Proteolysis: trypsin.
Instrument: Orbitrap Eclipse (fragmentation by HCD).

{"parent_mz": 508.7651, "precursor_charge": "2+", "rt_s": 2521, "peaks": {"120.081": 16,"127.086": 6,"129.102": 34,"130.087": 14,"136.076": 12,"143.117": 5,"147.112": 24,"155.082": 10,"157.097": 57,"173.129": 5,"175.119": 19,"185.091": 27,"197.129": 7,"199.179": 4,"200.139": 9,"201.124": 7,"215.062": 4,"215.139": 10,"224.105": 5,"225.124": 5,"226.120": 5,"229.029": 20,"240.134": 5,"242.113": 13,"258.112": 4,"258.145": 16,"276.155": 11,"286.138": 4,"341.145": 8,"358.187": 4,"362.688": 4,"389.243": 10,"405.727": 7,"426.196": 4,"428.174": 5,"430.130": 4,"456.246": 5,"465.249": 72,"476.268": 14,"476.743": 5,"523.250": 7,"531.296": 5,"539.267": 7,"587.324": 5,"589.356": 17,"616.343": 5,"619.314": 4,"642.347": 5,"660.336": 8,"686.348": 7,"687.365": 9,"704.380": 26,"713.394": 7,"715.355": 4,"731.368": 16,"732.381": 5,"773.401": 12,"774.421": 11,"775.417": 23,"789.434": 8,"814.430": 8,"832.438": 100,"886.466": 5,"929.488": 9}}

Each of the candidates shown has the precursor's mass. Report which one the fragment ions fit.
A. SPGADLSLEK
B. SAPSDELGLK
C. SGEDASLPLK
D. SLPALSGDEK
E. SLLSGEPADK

A. b and y ions that find a matching peak: 13 for A, 3 for B, 3 for C, 5 for D and 4 for E.

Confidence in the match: 99%
Assignments:
127.086 → int. PG-CO
129.102 → y1-H2O
130.087 → y1-NH3
147.112 → y1
155.082 → int. PG
157.097 → a2
173.129 → int. LS-CO
185.091 → b2
201.124 → int. LS
224.105 → b3-H2O
226.120 → int. PGA
242.113 → b3
258.145 → y2-H2O
276.155 → y2
341.145 → int. PGAD
389.243 → y3
428.174 → b5
456.246 → y9-H2O 2+
465.249 → y9 2+
476.268 → y4
523.250 → b6-H2O
589.356 → y5
704.380 → y6
775.417 → y7
814.430 → y8-H2O
832.438 → y8
929.488 → y9